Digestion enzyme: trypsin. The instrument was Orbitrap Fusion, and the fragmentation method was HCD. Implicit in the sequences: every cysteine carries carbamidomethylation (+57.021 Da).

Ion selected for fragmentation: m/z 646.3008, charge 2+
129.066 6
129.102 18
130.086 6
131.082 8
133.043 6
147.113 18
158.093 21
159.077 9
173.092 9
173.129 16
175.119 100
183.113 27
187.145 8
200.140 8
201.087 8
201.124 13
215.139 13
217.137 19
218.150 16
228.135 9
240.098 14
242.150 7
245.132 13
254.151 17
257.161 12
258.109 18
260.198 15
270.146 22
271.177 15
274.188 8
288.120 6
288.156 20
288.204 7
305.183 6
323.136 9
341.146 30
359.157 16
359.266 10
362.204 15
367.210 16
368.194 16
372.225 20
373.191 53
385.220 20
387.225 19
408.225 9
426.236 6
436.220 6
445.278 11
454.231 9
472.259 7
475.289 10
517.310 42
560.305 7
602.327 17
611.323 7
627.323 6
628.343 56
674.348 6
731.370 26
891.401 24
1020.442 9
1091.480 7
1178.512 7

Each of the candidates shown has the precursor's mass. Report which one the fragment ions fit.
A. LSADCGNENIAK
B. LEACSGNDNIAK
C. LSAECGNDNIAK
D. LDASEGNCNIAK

Option C: LSAECGNDNIAK.

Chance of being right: 99%
Annotation: b2-H2O at 183.113 | y7 at 731.370 | y8 at 891.401 | y1-H2O at 129.102 | y1 at 147.113 | b3-H2O at 254.151 | y2 at 218.150 | a2 at 173.129 | b2 at 201.124 | y4 at 445.278 | y9 at 1020.442 | y2-H2O at 200.140 | y11 at 1178.512 | y5 at 560.305 | y10 at 1091.480 | internal SAE at 288.120 | y1-NH3 at 130.086 | imm C(cam) at 133.043 | y6 at 674.348